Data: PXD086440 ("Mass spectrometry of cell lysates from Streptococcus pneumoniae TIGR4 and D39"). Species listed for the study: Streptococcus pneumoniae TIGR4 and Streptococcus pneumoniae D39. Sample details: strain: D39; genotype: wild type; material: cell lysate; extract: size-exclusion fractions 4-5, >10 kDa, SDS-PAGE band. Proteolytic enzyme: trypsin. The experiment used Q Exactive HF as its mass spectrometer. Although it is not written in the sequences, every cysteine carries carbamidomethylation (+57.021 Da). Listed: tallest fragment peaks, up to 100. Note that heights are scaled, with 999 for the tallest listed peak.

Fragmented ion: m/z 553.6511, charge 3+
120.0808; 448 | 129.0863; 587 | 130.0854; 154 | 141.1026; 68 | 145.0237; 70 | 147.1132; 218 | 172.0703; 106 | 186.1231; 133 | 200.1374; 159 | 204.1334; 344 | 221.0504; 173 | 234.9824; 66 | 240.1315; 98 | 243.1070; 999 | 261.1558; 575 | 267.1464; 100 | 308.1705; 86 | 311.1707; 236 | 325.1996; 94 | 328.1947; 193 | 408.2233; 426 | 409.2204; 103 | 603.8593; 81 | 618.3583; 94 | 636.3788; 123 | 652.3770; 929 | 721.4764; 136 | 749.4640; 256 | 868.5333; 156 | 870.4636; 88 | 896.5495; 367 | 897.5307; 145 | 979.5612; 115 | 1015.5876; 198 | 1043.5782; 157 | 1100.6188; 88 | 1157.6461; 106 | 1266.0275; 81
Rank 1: AGNIPARPITIFFGGK 99%
Formula: C78H123N21O19; Precursor mass error: +0.6 ppm; Share of listed intensity explained: 55%; Backbone bonds with an ion: 8 of 15; Residues whose order the peaks leave open: A1-N3, A6-R7, P8-F12
Explained peaks: b3 (243.1070), y12++ (652.3770), y3 (261.1558), imm(F) (120.0808), y4 (408.2233), y2 (204.1334), y1 (147.1132), y1-NH3 (130.0854), y2-H2O (186.1231), int PARPIT (636.3788), y9 (979.5612), int GN (172.0703), int PAR (325.1996), y11++ (603.8593)